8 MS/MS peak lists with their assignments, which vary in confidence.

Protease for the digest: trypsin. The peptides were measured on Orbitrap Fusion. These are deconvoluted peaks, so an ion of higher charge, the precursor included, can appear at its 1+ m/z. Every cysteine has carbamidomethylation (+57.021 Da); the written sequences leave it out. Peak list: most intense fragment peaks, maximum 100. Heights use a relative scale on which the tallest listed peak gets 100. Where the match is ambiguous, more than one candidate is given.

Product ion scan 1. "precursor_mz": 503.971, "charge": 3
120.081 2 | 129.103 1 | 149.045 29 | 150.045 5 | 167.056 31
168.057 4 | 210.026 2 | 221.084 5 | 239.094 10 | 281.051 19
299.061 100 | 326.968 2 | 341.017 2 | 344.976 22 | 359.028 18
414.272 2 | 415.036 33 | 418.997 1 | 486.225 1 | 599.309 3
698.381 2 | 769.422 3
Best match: RAEELVALLTPVAK (prob. 90%)
Assignments: 129.103 is y1-H2O | 414.272 is y4 | 486.225 is b4 | 599.309 is b5 | 698.381 is b6 | 769.422 is b7

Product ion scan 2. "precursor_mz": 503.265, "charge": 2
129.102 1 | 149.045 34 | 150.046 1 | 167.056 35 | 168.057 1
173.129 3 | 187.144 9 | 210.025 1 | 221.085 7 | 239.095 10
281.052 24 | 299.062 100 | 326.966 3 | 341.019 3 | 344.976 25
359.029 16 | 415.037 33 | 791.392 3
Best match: TLSNVDTQK (prob. 60%); alternatively other (prob. 40%)
Assignments: 129.102 is y1-H2O | 187.144 is a2 | 791.392 is y7

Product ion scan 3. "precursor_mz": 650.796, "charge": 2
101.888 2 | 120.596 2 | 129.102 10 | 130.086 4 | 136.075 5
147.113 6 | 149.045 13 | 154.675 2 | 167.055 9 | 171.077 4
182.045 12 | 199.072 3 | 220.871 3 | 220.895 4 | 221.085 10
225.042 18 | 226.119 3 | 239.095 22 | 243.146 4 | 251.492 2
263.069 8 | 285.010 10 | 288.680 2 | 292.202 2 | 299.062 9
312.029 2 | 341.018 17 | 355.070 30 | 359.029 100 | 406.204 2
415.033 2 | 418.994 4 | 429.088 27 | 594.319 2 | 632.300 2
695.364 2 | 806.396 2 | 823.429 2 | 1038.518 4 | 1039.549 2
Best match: DM[+15.9949]SQQTGYQVK (prob. 90%)
Assignments: 129.102 is y1-H2O | 130.086 is y1-NH3 | 136.075 is imm(Y) | 147.113 is y1 | 199.072 is b2-CH4SO | 263.069 is b2 | 594.319 is y5 | 695.364 is y6 | 806.396 is y7-NH3 | 823.429 is y7 | 1038.518 is y9

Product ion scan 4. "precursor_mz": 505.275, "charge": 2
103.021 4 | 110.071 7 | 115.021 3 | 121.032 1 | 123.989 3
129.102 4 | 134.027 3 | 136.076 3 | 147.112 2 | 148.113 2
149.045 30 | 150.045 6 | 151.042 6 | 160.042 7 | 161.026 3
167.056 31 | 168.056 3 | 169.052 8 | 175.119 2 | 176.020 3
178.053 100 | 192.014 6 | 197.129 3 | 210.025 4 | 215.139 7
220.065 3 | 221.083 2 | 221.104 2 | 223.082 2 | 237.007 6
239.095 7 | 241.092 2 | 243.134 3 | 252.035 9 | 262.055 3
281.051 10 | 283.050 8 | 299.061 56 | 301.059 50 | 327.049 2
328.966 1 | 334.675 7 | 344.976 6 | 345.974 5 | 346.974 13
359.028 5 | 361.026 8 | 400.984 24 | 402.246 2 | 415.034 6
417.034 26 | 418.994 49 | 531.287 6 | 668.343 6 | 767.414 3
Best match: EIVHELNR (prob. 90%)
Assignments: 110.071 is imm(H) | 175.119 is y1 | 215.139 is a2 | 243.134 is b2 | 334.675 is y5²⁺ | 402.246 is y3 | 531.287 is y4 | 668.343 is y5 | 767.414 is y6

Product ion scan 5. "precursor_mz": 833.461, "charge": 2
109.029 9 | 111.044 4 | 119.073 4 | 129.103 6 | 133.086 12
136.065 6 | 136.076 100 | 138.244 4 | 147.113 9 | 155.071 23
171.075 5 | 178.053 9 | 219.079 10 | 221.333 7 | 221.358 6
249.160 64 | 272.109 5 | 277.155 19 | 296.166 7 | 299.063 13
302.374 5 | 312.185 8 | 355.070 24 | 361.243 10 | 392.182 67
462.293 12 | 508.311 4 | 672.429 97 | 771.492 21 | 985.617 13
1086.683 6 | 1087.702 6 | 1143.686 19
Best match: YLDMGTTLVPLTTLK (prob. 99%)
Assignments: 129.103 is y1-H2O | 136.076 is imm(Y) | 147.113 is y1 | 249.160 is a2 | 277.155 is b2 | 361.243 is y3 | 392.182 is b3 | 462.293 is y4 | 672.429 is y6 | 771.492 is y7 | 985.617 is y9 | 1086.683 is y10 | 1143.686 is y11

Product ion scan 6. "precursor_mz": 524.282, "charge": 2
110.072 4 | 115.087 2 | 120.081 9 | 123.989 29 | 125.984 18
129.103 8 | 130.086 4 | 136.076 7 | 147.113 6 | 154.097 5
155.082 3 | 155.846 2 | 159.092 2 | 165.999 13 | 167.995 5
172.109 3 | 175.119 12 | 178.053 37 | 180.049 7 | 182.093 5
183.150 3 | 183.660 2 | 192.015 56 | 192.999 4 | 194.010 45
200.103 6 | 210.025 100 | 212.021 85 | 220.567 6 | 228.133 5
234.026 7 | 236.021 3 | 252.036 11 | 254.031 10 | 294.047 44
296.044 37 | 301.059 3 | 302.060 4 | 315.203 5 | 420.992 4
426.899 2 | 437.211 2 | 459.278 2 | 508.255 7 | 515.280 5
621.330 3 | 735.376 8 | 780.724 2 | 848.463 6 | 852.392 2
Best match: QAINLAFDR (prob. 90%)
Assignments: 120.081 is imm(F) | 172.109 is a2 | 175.119 is y1 | 182.093 is b2-H2O | 200.103 is b2 | 437.211 is y3 | 508.255 is y4 | 515.280 is parent-H2O²⁺ | 621.330 is y5 | 735.376 is y6 | 848.463 is y7

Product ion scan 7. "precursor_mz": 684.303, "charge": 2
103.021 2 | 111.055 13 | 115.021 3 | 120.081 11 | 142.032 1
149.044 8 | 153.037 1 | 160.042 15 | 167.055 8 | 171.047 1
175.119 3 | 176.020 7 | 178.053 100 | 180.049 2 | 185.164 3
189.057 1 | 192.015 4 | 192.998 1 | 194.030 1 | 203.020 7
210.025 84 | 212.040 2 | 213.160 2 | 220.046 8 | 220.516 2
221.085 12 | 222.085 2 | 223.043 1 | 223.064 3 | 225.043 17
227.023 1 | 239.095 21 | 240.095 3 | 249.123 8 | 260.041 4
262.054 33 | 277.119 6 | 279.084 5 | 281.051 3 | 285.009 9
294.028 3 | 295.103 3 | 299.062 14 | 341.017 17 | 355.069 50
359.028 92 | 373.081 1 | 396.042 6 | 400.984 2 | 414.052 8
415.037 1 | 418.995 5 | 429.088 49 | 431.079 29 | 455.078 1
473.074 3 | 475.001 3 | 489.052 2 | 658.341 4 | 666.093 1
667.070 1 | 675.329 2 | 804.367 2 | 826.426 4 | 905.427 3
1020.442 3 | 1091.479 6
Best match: FEADTEEELER (prob. 90%)
Assignments: 120.081 is imm(F) | 175.119 is y1 | 249.123 is a2 | 277.119 is b2 | 675.329 is y5 | 804.367 is y6 | 905.427 is y7 | 1020.442 is y8 | 1091.479 is y9

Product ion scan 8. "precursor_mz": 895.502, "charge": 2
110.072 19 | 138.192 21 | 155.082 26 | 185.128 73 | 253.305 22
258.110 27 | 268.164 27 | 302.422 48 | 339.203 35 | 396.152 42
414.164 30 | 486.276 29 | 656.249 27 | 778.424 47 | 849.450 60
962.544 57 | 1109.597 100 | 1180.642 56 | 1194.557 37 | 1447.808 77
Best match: LAASPGLAFLAGYQAALR (prob. 90%)
Assignments: 155.082 is internal PG | 185.128 is b2 | 268.164 is internal PGL | 339.203 is internal PGLA | 778.424 is y7 | 849.450 is y8 | 962.544 is y9 | 1109.597 is y10 | 1180.642 is y11 | 1447.808 is y14